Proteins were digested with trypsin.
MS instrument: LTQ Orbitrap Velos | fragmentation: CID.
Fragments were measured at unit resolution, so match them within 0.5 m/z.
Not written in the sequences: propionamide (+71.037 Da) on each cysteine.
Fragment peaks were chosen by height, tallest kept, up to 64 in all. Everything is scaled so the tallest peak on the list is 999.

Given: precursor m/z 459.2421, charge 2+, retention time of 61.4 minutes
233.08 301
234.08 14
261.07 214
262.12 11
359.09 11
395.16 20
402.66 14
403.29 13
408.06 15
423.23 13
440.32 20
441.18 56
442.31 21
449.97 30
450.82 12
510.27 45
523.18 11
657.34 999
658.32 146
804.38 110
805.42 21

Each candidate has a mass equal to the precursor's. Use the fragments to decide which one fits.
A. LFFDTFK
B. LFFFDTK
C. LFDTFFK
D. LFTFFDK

Best fit: A
The matched b and y ions number 8 for A, 6 for B, 5 for C and 5 for D.

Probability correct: 0.99
Ions assigned: 233.08 -> a2+ | 261.07 -> b2+ | 395.16 -> y3+ | 510.27 -> y4+ | 523.18 -> b4+ | 657.34 -> y5+ | 658.32 -> y5+ iso1 | 804.38 -> y6+ | 805.42 -> y6+ iso1